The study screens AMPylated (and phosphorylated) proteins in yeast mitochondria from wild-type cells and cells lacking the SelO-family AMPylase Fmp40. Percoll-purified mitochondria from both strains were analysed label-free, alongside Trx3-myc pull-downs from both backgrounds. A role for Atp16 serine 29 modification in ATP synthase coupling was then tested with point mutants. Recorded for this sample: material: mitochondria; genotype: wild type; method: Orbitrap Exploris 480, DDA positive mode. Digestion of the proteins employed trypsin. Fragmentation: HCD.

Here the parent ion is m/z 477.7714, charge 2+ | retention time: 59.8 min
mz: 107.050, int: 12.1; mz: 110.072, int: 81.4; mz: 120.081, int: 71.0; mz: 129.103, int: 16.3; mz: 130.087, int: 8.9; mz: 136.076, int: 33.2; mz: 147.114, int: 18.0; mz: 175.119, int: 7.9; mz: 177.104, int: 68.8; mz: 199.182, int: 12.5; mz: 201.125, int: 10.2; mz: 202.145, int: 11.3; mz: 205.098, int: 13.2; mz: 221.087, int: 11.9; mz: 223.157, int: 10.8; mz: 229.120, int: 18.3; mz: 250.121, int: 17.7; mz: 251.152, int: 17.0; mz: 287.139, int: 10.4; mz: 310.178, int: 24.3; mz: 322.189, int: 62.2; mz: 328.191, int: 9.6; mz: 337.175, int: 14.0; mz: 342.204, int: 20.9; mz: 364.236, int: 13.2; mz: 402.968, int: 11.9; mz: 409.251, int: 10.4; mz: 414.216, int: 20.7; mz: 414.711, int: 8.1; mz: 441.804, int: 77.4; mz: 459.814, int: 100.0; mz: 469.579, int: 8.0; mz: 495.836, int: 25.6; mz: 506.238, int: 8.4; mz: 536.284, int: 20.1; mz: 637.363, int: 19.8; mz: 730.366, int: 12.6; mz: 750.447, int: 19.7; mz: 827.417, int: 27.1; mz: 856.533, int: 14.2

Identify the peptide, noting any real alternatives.
1. GFIDLVYK (99%)

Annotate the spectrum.
120.081: imm. F
129.103: y1-H2O
130.087: y1-NH3
136.076: imm. Y
147.114: y1
177.104: a2
205.098: b2
310.178: y2
328.191: internal DLV
342.204: internal IDL
409.251: y3
637.363: y5
750.447: y6